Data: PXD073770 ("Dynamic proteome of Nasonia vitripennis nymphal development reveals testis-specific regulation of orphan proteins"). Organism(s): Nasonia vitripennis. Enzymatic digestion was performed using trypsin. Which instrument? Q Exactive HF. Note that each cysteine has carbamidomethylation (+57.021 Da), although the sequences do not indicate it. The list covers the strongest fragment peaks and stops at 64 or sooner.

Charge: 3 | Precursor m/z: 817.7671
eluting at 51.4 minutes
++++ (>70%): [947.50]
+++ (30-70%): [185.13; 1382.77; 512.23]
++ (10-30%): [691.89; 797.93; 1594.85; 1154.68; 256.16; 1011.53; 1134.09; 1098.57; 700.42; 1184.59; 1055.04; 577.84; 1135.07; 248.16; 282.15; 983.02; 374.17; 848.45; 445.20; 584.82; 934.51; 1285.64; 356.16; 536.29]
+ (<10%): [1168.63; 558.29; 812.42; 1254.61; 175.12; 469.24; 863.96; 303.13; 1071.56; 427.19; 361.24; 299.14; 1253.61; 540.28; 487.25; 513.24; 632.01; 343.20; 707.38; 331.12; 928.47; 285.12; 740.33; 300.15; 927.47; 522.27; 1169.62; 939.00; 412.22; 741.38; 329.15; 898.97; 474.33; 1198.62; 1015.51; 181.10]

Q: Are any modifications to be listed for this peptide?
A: No modifications to list.

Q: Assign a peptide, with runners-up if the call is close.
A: AIASSGAPTTPDPMPTKQPELITK
Match confidence: secure, 99%
Other possibilities: none

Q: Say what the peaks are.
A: 248.16 [y2] | 361.24 [y3] | 474.33 [y4] | 700.42 [y6] | 1154.68 [y10] | 577.84 [y10 2+] | 1382.77 [y12] | 691.89 [y12 2+] | 1594.85 [y14] | 797.93 [y14 2+] | 848.45 [y15 2+] | 898.97 [y16 2+] | 947.50 [y17 2+] | 983.02 [y18 2+] | 1011.53 [y19 2+] | 1055.04 [y20 2+] | 1098.57 [y21 2+] | 1134.09 [y22 2+] | 185.13 [b2] | 256.16 [b3] | 343.20 [b4] | 487.25 [b6] | 558.29 [b7] | 939.00 [y17-NH3 2+] | 412.22 [b5-H2O] | 469.24 [b6-H2O] | 540.28 [b7-H2O] | 282.15 [int(PTT-H2O)] | 300.15 [int(PTT)] | 303.13 [int(ASSG)] | 512.23 [int(PTTPD)]

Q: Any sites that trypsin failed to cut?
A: Yes, 1: after K17.

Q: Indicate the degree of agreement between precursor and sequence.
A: The theoretical value, m/z 817.7648, yields a relative error of +2.8 ppm.

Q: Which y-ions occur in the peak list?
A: y2, y3, y4, y6, y10, y12, y14, y15, y16, y17, y18, y19, y20, y21 and y22.

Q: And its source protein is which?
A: Carboxylic ester hydrolase (A0A7M7Q8N1), residues 230 to 253.